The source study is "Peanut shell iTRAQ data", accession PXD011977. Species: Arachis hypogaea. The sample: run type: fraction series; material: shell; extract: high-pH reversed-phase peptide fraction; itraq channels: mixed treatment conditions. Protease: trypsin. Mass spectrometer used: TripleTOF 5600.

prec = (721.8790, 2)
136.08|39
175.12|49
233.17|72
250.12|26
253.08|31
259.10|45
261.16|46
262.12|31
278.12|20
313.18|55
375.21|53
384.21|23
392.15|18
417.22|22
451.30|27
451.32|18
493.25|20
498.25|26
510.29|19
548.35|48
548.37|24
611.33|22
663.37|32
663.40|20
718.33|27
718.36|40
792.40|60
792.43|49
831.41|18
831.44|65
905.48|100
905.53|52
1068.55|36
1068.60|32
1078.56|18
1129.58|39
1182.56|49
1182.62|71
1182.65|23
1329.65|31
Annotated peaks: 548.35 -> y4; 663.37 -> y5 +D; 792.43 -> y6 +E; 1182.62 -> y9 +NYI; 261.16 -> b2 +IF; 233.17 -> a2; 392.15 -> internal-EDF
Plausible peptides:
  IFNYIEDFLIR - 80%
Observed mass: 1441.743 Da